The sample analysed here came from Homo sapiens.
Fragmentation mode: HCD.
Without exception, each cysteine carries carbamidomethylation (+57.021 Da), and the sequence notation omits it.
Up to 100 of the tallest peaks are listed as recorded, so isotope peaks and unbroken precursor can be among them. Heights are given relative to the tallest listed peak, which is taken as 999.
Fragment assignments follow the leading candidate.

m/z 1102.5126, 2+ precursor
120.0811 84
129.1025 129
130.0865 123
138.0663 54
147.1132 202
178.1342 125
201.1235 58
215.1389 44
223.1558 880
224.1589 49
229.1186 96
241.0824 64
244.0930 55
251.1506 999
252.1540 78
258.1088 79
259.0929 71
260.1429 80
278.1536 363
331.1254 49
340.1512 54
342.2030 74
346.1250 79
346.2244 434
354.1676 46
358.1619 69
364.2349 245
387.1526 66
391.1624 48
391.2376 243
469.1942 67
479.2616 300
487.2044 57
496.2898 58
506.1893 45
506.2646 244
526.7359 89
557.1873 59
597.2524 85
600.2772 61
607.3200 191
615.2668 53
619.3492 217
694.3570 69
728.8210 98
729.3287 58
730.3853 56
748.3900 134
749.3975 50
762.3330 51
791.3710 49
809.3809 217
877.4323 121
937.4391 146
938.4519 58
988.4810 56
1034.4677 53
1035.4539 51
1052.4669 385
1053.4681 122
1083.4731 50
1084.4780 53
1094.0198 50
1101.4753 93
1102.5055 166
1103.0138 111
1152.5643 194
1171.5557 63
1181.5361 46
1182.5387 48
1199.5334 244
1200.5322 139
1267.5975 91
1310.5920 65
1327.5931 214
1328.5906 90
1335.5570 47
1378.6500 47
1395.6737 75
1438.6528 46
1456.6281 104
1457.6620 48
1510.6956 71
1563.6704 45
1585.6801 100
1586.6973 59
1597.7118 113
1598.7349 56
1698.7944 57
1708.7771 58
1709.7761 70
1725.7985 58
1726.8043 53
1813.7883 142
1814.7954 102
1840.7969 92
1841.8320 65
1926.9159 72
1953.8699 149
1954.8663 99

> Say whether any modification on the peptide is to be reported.
No reportable modification.

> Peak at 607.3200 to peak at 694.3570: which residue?
Spacing 87.0370 -> serine (S), residue mass 87.0320.

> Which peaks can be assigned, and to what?
147.11: y(1) +K
278.15: y(2) +M
391.24: y(3) +L
506.26: y(4) +D
619.35: y(5) +L
748.39: y(6) +E
877.43: y(7) +E
1152.56: y(9) +FQ
1267.60: y(10) +D
1597.71: y(13) +SDQ
1840.80: y(15) +DQ
1953.87: y(16) +L
251.15: b(2) +HL
364.23: b(3) +L
479.26: b(4) +D
607.32: b(5) +Q
694.36: b(6) +S
809.38: b(7) +D
937.44: b(8) +Q
1052.47: b(9) +D
526.74: b(9)²⁺
1199.53: b(10) +F
600.28: b(10)²⁺
1327.59: b(11) +Q
1456.63: b(12) +E
728.82: b(12)²⁺
1585.68: b(13) +E
1813.79: b(15) +LD
129.10: y(1)-H2O
130.09: y(1)-NH3
260.14: y(2)-H2O
730.39: y(6)-H2O
346.22: b(3)-H2O
791.37: b(7)-H2O
223.16: a(2)
201.12: int LD-CO
229.12: int LD
241.08: int EE-H2O
244.09: int DQ
258.11: int QE
259.09: int EE
331.13: int DQS
340.15: int ELD-H2O
342.20: int LLD
358.16: int ELD
387.15: int QEE
391.16: int QDF
487.20: int EELD
506.19: int DQDF
120.08: Imm-F
224.16: a(2) isotope
252.15: b(2) isotope
729.33: b(12)²⁺ isotope
749.40: y(6) isotope
1053.47: b(9) isotope
1200.53: b(10) isotope
1328.59: b(11) isotope
1814.80: b(15) isotope
1954.87: y(16) isotope

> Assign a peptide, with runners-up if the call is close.
HLLDQSDQDFQEELDLMK, probability 0.99